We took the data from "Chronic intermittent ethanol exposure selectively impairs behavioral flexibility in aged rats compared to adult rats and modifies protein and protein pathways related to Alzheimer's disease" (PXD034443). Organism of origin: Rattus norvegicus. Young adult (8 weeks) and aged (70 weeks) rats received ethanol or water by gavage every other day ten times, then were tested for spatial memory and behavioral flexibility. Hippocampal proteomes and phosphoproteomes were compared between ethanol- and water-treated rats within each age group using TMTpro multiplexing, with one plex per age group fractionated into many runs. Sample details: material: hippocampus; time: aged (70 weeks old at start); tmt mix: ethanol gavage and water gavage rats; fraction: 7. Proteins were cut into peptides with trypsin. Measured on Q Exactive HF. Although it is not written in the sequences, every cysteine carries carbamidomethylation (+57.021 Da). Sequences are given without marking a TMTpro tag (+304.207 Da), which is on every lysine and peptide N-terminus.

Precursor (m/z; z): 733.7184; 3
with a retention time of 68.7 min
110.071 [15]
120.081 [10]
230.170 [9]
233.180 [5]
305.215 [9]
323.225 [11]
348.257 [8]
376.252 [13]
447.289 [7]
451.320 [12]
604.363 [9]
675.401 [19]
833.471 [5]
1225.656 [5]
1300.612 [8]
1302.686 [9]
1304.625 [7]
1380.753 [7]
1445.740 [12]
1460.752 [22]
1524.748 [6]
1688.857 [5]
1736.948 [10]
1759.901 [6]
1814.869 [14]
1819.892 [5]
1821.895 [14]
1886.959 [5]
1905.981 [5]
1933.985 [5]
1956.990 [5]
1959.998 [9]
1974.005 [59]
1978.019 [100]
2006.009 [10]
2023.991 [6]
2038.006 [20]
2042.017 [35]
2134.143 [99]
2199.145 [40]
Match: no peptide assigned
Precursor neutral mass: 2198.133 Da